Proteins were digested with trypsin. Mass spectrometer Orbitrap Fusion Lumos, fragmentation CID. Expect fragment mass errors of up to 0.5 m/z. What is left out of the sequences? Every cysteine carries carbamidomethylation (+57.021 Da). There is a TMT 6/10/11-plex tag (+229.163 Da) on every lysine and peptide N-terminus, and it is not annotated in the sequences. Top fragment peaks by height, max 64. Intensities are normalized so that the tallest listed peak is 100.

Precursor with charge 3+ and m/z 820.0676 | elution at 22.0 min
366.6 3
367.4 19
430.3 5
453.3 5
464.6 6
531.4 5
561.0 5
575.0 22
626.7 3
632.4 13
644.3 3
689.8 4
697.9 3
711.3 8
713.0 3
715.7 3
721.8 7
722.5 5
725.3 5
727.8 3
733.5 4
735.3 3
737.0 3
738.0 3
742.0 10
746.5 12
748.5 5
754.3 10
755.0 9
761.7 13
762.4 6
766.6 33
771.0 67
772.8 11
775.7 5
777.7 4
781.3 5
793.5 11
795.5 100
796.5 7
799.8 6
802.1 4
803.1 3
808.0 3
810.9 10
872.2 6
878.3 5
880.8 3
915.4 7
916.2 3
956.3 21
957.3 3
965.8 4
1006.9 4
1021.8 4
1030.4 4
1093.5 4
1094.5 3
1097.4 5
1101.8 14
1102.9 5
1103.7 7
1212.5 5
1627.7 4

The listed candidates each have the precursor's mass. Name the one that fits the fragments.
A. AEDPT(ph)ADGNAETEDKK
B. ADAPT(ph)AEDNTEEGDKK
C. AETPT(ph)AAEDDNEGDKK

Option C: AETPT(ph)AAEDDNEGDKK.

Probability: 0.95
Fragment annotation: y2 = 733.5 | y2++ = 367.4 | y4++ = 453.3 | y6++ = 575.0 | y7++ = 632.4 | y8++ = 689.8 | y9++ = 754.3 | b2 = 430.3 | b3 = 531.4 | b11++ = 713.0 | b5-H3PO4 = 711.3 | b9-H3PO4 = 1097.4 | b10-H3PO4 = 1212.5 | b14-H3PO4 = 1627.7